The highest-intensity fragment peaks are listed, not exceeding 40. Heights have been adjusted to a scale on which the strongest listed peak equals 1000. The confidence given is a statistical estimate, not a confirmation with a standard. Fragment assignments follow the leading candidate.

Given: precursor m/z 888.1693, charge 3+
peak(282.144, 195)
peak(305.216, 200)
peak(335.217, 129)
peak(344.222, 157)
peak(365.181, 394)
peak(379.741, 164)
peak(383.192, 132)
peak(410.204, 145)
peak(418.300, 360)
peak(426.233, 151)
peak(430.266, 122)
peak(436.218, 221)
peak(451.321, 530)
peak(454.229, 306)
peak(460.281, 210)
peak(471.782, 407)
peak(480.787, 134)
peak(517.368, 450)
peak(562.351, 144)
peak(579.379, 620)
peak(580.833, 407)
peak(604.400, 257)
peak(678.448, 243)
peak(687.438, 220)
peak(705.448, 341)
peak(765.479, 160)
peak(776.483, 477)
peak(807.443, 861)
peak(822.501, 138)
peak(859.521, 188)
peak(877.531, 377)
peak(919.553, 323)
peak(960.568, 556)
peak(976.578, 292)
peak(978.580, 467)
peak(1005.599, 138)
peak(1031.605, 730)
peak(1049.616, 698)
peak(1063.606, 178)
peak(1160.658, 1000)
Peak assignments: y1 +K[TMTpro] at 451.321 | y2 +Q at 579.379 | y3 +V at 678.448 | y4 +S at 765.479 | y5 +G at 822.501 | y6 +P at 919.553 | y6 2+ at 460.281 | y7 +G at 976.578 | y8 +S at 1063.606 | y9 +P at 1160.658 | y9 2+ at 580.833 | y14 2+ at 807.443 | b1 +[TMTpro]-L at 418.300 | b2 +V at 517.368 | b3 +S at 604.400 | b4 +T at 705.448 | b5 +A at 776.483 | b6 +T at 877.531 | b7 +T at 978.580 | b8 +A at 1049.616 | y2-NH3 at 562.351 | b4-H2O at 687.438 | b6-H2O at 859.521 | b7-H2O at 960.568 | b8-H2O at 1031.605 | internal-PPS at 282.144 | internal-PPST at 383.192 | internal-PPSTA at 454.229 | intact tag at 305.216
Peptide: [TMTpro]-LVSTATTAPPSTAPSGPGSVQK[TMTpro]
Match confidence: 0.99
Theoretical neutral mass: 2661.4834 Da; Error: +1.0 ppm; Explained intensity: 84%; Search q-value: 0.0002; Protein's organism: Homo sapiens; Residues the ladder does not order: P9-A13

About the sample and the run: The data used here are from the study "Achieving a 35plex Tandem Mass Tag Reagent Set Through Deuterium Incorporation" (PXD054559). Sample organism: Homo sapiens. Digestion: trypsin. Which fragmentation method? HCD.